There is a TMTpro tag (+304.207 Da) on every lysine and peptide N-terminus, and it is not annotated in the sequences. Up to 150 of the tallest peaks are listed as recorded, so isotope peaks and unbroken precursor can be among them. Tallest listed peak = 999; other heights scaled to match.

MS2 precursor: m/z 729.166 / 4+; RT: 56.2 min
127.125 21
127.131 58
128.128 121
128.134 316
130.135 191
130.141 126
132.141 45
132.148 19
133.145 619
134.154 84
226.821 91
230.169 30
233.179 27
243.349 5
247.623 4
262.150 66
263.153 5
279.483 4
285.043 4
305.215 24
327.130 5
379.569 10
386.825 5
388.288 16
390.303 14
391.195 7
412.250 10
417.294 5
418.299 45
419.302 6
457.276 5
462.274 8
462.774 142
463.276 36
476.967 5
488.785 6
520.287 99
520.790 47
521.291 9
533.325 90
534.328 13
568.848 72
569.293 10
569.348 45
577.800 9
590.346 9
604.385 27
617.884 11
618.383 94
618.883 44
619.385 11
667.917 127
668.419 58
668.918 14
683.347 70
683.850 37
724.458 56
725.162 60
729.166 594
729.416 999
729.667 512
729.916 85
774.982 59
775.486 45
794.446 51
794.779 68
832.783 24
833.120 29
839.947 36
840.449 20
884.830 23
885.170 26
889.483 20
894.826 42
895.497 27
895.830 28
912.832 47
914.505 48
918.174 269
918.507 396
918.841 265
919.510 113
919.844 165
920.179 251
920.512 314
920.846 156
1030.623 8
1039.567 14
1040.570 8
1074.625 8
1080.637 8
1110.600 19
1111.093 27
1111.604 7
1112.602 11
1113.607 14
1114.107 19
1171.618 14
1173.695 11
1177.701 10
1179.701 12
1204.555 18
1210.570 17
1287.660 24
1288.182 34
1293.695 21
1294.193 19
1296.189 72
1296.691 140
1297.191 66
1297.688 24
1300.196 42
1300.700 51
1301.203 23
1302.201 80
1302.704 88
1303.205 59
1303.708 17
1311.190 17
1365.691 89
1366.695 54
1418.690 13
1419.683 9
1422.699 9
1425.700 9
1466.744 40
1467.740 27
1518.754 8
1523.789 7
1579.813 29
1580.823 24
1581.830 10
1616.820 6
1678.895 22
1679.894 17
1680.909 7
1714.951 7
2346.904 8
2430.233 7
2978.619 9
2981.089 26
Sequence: IDGNKVVLTPNDDTKESR
Reliability: almost certain
Modified residues: only the fixed ones | Elemental formula: C107[13C]21H216N28[15N]6O41 | Bond coverage: 14 of 17 | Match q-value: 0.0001 | From protein: Large ribosomal subunit protein uL6 (rplF, Q6MJ27) | Position in protein: 46-63 | Species: Bdellovibrio bacteriovorus | Neutral mass: 2912.635 Da
Labelled peaks: reporter ion (127.125), reporter ion (127.131), reporter ion (128.128), reporter ion (128.134), reporter ion (130.135), reporter ion (130.141), reporter ion (132.141), reporter ion (132.148), reporter ion (133.145), reporter ion (134.154), y2 (262.150), y2 isotope (263.153), intact tag (305.215), internal-PND (327.130), a1 (390.303), y3 (391.195), y4++ (412.250), b1 (418.299), b1 isotope (419.302), y5++ (462.774), y5++ isotope (463.276), y6++ (520.287), y6++ isotope (520.790), y6++ 2nd isotope (521.291), b2 (533.325), b2 isotope (534.328), b5++ (568.848), y7-NH3++ (569.293), b5++ isotope (569.348), y7++ (577.800), b3 (590.346), b6++ (618.383), b6++ isotope (618.883), b6++ 2nd isotope (619.385), b7++ (667.917), b7++ isotope (668.419), b7++ 2nd isotope (668.918), y9++ (683.347), y9++ isotope (683.850), b8++ (724.458), precursor++++ (729.166), precursor++++ isotope (729.416), precursor++++ 2nd isotope (729.667), precursor++++ 3rd isotope (729.916), b9++ (774.982), b9++ isotope (775.486), y16+++ (794.446), y16+++ isotope (794.779), y17+++ (832.783), y17+++ isotope (833.120), y12++ (839.947), y12++ isotope (840.449), b16+++ (884.830), b16+++ isotope (885.170), y13++ (889.483), y6 (1039.567), y6 isotope (1040.570), y9 (1365.691), y9 isotope (1366.695), y10 (1466.744), y10 isotope (1467.740), y11 (1579.813), y11 isotope (1580.823), y11 2nd isotope (1581.830), y12 (1678.895), y12 isotope (1679.894), y12 2nd isotope (1680.909)

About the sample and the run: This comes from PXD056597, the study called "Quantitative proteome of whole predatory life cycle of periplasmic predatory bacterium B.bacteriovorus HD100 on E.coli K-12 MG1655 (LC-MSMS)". The sample material stems from Bdellovibrio bacteriovorus HD100. Sample conditions: strain: HD100 and K-12 MG1655; material: cell pellet; genotype: wild type; medium: Ca/HEPES buffer. The protease used was trypsin. Measured on Orbitrap Fusion Lumos.